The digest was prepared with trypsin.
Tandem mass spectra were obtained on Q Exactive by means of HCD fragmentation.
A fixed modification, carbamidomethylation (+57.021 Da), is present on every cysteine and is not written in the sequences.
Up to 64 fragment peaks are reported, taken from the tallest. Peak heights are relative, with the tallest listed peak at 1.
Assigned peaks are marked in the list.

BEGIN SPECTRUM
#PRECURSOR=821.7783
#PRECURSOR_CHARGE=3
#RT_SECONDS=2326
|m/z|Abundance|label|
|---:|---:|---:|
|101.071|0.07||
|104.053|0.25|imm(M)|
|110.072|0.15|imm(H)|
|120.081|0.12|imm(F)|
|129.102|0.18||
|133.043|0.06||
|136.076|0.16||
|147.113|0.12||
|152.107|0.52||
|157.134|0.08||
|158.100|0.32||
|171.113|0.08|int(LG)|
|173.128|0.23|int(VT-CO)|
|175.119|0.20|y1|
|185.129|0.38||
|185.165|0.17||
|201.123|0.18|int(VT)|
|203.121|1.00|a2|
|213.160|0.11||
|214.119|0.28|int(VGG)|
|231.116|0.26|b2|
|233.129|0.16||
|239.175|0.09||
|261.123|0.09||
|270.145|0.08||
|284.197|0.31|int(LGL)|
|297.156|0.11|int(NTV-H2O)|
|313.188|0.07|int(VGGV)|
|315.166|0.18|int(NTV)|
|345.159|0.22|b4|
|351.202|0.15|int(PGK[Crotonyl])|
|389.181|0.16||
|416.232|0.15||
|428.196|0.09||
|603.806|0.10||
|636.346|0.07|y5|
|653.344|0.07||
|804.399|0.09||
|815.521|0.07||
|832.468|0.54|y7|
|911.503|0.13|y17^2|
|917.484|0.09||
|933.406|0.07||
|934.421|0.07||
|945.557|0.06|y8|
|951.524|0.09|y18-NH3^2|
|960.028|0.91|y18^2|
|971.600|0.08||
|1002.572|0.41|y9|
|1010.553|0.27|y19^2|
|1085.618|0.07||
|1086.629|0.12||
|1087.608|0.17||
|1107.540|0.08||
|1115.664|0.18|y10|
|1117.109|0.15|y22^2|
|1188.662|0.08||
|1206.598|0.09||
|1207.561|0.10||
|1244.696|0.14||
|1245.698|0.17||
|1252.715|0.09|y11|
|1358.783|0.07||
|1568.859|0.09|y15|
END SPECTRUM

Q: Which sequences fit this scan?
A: MVGGVTPGK[Crotonyl]GGTTHLGLPVFNTVR
Probability: 99%